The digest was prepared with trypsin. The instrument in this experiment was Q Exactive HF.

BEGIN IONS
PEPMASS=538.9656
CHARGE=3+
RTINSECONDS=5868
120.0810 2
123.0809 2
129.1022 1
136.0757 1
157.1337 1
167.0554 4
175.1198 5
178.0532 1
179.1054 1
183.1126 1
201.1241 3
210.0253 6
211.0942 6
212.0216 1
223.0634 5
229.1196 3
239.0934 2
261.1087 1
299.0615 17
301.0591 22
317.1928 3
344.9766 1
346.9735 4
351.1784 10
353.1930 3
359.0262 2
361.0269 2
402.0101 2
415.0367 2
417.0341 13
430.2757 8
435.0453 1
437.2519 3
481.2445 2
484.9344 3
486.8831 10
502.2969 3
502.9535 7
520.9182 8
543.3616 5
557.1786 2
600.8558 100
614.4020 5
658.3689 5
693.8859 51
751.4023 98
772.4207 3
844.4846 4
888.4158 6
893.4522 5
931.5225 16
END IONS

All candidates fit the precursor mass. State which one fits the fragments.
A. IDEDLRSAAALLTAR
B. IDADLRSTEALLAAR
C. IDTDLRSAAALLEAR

B
Looking at matched b and y ions, we get 4 for A, 12 for B and 4 for C.

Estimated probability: 99%
Ion assignments: 175.1198 y(1); 317.1928 y(3); 430.2757 y(4); 543.3616 y(5); 614.4020 y(6); 844.4846 y(8); 931.5225 y(9); 600.8558 y(11)(2+); 658.3689 y(12)(2+); 693.8859 y(13)(2+); 751.4023 y(14)(2+); 229.1196 b(2); 201.1241 a(2)